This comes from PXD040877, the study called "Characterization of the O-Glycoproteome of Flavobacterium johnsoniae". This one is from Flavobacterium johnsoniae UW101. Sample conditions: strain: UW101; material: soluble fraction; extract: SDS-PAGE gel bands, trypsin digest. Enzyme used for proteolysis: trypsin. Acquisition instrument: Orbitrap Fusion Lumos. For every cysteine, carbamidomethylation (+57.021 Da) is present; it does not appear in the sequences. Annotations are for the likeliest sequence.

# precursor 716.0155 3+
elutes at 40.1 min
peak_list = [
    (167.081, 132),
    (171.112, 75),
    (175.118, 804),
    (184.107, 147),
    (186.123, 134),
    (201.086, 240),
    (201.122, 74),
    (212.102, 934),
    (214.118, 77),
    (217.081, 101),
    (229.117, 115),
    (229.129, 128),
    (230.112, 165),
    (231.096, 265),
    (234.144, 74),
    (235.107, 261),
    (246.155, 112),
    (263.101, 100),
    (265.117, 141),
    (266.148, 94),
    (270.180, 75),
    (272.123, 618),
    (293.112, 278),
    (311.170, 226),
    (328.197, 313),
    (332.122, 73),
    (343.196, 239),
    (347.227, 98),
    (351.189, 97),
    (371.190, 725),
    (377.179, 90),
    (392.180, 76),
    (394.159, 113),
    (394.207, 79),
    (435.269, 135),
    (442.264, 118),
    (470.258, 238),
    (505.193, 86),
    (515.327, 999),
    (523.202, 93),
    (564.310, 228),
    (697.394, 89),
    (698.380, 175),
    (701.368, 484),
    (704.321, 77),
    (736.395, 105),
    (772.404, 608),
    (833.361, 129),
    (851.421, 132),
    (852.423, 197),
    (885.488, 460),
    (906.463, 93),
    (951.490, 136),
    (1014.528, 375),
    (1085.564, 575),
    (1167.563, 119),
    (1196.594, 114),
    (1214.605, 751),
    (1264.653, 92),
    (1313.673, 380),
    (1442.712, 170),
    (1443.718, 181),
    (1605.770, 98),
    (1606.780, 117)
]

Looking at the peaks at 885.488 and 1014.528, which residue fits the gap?
The difference is 129.040, which corresponds to glutamate (E), residue mass 129.043.

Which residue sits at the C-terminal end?
Arginine, written R.

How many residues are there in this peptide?
Residue count: 18.

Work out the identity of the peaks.
175.118 -> y1; 435.269 -> y3; 564.310 -> y4; 701.368 -> y5; 351.189 -> y5++; 772.404 -> y6; 885.488 -> y7; 1014.528 -> y8; 1085.564 -> y9; 1214.605 -> y10; 1313.673 -> y11; 1442.712 -> y12; 1605.770 -> y13; 212.102 -> b2; 311.170 -> b3; 704.321 -> b6; 833.361 -> b7; 1196.594 -> y10-H2O; 394.207 -> b4-H2O; 184.107 -> a2; 186.123 -> int. NV-CO; 201.086 -> int. EA; 201.122 -> int. VT; 214.118 -> int. NV; 229.117 -> int. EV; 231.096 -> int. TE; 265.117 -> int. EY-CO; 293.112 -> int. EY; 392.180 -> int. YEV; 394.159 -> int. TEY; 523.202 -> int. TEYE; 1443.718 -> y12 iso1; 1606.780 -> y13 iso1

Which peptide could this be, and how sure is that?
1. PNVTEYEVEAELAHEFIR (0.99)

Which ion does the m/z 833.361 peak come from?
The peak at m/z 833.361 is assigned to b7, which represents the first 7 residues (PNVTEYE), charge 1+.

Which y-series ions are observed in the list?
y1, y3, y4, y5, y6, y7, y8, y9, y10, y11, y12 and y13.

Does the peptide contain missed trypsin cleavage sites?
No.

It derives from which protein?
Xaa-Pro aminopeptidase (Fjoh_0688, A5FM47), residues 207 to 224.